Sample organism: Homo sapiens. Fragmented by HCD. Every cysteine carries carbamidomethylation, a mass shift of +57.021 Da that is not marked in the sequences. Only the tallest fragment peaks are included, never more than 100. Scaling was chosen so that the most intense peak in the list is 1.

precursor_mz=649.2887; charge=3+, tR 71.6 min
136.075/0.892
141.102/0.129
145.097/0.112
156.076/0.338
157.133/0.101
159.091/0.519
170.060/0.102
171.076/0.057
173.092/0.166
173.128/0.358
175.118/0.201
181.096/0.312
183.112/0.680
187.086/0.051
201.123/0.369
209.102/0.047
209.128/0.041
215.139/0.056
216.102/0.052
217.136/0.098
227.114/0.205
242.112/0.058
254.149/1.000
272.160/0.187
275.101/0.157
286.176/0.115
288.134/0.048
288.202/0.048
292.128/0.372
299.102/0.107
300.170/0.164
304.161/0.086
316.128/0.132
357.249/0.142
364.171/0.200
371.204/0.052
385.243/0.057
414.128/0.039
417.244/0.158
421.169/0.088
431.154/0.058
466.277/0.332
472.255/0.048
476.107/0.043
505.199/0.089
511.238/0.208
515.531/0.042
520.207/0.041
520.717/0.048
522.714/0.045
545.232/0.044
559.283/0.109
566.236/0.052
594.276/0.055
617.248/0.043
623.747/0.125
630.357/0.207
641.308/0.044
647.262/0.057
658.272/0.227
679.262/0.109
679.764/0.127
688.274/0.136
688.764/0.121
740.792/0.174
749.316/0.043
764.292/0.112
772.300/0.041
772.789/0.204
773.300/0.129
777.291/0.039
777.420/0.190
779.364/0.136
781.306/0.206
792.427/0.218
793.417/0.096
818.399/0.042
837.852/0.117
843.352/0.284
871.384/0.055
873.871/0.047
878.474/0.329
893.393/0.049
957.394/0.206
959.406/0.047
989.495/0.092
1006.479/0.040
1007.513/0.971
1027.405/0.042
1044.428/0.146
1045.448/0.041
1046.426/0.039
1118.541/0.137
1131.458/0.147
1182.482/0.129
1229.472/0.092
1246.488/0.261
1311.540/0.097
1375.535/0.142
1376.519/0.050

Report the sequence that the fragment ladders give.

Precursor m/z 649.2887, charge 3+, neutral mass 1944.844 Da.

For the y series, read from the C-terminus and start from water plus a proton (19.018):
y1 156.076: +137.058 = H
y2 227.114: +71.038 = A
y3 364.171: +137.057 = H
y4 511.238: +147.067 = F
y5 658.272: +147.034 = M(+15.99)
y7 843.352: +185.080 = perhaps A + N, or G + Q (order unknown)
y8 957.394: +114.042 = N
y9 1044.428: +87.034 = S
y10 1131.458: +87.030 = S
y11 1246.488: +115.030 = D
y12 1375.535: +129.047 = E
Difference between MH+ and the last y ion: 570.32 = an open gap

b ions in order from the N-terminus, measured from a proton (1.007):
b2 201.123: +200.116 = perhaps L/I + S, or T + V (order unknown)
b3 272.160: +71.037 = A
b4 385.243: +113.083 = L/I

Across the two ladders, b 385.243 to the complement of y 1375.535: 186.08 = W

These steps get as far as [gap 200.116]ALWEDSSN[gap 185.080]M(+15.99)FHAH, leaving the gaps open. L stands for leucine or isoleucine, which have the same mass.

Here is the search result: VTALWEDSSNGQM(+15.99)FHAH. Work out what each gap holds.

VT weighs 200.116, for the gap of 200.116.
GQ weighs 185.080, for the gap of 185.080.
Calculated mass 1944.842 Da; observed 1944.844 Da.

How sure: almost certain
Annotation: 156.076: y1+, 227.114: y2+, 364.171: y3+, 511.238: y4+, 658.272: y5+, 843.352: y7+, 957.394: y8+, 1044.428: y9+, 522.714: y9++, 1131.458: y10+, 566.236: y10++, 1246.488: y11+, 623.747: y11++, 1375.535: y12+, 688.274: y12++, 781.306: y13++, 837.852: y14++, 201.123: b2+, 272.160: b3+, 385.243: b4+, 209.102: y2-H2O+, 594.276: y5-CH4SO+, 893.393: y8-CH4SO+, 1027.405: y9-NH3+, 1182.482: y11-CH4SO+, 1229.472: y11-NH3+, 679.262: y12-H2O++, 679.764: y12-NH3++, 772.300: y13-H2O++, 772.789: y13-NH3++, 183.112: b2-H2O+, 254.149: b3-H2O+, 173.128: a2+, 357.249: a4+, 145.097: internal-TA-CO, 173.092: internal-TA, 286.176: internal-TAL, 288.134: internal-WE-CO, 300.170: internal-LW, 316.128: internal-WE, 371.204: internal-ALW, 431.154: internal-WED, 472.255: internal-TALW, 159.091: Imm-W